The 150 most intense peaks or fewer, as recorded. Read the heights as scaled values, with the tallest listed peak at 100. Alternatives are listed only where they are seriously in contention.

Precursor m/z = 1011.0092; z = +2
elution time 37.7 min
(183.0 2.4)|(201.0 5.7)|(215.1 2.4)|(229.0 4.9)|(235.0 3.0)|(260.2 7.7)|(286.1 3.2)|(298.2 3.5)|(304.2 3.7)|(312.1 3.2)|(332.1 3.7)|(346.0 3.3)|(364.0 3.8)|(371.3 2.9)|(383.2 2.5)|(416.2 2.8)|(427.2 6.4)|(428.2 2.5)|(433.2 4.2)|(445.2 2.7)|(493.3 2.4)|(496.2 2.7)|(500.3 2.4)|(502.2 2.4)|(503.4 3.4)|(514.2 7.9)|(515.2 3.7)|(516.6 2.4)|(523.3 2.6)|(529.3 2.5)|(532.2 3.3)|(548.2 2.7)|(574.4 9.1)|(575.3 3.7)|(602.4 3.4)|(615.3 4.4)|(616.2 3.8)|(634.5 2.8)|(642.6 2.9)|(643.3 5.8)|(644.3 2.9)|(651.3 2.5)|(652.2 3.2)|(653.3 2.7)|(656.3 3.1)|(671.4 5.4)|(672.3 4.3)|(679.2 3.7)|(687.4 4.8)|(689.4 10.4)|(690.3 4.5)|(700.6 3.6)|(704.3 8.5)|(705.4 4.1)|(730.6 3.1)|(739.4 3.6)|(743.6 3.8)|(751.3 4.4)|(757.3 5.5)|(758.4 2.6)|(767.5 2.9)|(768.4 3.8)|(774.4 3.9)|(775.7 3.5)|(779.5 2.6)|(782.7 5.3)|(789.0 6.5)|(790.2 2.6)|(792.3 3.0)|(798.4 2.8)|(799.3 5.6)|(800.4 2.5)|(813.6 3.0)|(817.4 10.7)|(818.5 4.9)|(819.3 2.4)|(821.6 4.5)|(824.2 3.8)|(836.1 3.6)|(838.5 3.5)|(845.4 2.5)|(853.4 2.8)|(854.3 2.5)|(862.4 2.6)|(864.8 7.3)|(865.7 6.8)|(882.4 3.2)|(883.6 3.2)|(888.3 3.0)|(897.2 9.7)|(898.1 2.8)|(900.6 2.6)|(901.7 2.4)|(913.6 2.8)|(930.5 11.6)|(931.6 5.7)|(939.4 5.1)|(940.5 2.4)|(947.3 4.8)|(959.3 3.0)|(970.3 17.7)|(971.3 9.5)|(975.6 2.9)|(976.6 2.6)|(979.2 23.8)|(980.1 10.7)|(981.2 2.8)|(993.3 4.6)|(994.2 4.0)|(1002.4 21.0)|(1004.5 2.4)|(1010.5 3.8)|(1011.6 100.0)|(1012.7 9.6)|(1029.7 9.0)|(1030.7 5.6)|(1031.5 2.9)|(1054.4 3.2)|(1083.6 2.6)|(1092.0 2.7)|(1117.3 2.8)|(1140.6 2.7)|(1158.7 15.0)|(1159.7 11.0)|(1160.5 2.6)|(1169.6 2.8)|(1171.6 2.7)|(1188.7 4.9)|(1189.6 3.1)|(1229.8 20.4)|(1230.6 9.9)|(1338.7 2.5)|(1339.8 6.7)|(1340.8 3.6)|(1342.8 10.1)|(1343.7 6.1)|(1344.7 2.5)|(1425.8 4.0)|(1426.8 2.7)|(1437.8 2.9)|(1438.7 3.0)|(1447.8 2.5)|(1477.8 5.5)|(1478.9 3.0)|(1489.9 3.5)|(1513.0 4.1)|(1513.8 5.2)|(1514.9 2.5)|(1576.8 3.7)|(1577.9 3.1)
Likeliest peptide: EVSESM[Oxidation]LAEVLKDANELK, probability 0.99
Modifications: oxidation on M6 | Calculated monoisotopic mass: 2020.0034 Da | Mass error: +0.2 ppm | Explained intensity: 33% | Bond coverage: 13 of 17 | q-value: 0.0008 | Order not shown by the fragments: E1-V2, S3-E4, N15-E16, L17-K18
Fragment annotation:
229.0 → b2
260.2 → y2
298.2 → b3-18
427.2 → b4-18
428.2 → b4-18 iso1
445.2 → b4
503.4 → y4
514.2 → b5-18
515.2 → b5-18 iso1
532.2 → b5
574.4 → y5
575.3 → y5 iso1
651.3 → a6
671.4 → y6-18
679.2 → b6
689.4 → y6
690.3 → y6 iso1
774.4 → b7-18
792.3 → b7
817.4 → y7
818.5 → y7 iso1
845.4 → b8-18
897.2 → y16^2+
930.5 → y8
931.6 → y8 iso1
1002.4 → prec-18^2+
1029.7 → y9
1030.7 → y9 iso1
1140.6 → y10-18
1158.7 → y10
1159.7 → y10 iso1
1229.8 → y11
1230.6 → y11 iso1
1342.8 → y12
1343.7 → y12 iso1
1447.8 → b13
1489.9 → y13
1576.8 → y14
1577.9 → y14 iso1

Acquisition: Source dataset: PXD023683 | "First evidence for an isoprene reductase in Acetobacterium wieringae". Sample details: organism: enrichment culture (Acetobacterium wieringae and Comamonas sp.); material: cells; medium: H2/bicarbonate minimal medium; treatment: no isoprene; time: 10 days. Protein cleavage by trypsin. Instrument = Orbitrap Fusion Lumos; fragmentation = HCD. The fragment scans are low resolution (about ±0.5 m/z).